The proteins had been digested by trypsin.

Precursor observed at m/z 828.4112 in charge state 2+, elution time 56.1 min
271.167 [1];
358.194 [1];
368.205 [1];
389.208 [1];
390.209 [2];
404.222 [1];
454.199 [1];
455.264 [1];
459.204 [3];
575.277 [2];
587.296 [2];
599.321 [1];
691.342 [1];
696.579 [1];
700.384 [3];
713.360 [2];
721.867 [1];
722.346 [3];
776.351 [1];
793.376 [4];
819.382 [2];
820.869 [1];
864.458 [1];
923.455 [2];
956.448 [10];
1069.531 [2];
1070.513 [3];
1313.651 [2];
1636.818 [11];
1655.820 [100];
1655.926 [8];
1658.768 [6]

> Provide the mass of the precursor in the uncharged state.
1654.808 Da [(m/z − 1.00728) × 2].

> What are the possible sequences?
#1 ETLDKIYAFADDVR: 0.99

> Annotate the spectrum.
  1655.820 precursor
  956.448 y(8)
  793.376 y(7)
  700.384 b(6)
  722.346 y(6)
  459.204 b(4)
  575.277 y(5)
  1069.531 y(9)
  713.360 y(12) 2+
  587.296 b(5)
  599.321 y(10) 2+
  389.208 y(3)
  776.351 y(7)-NH3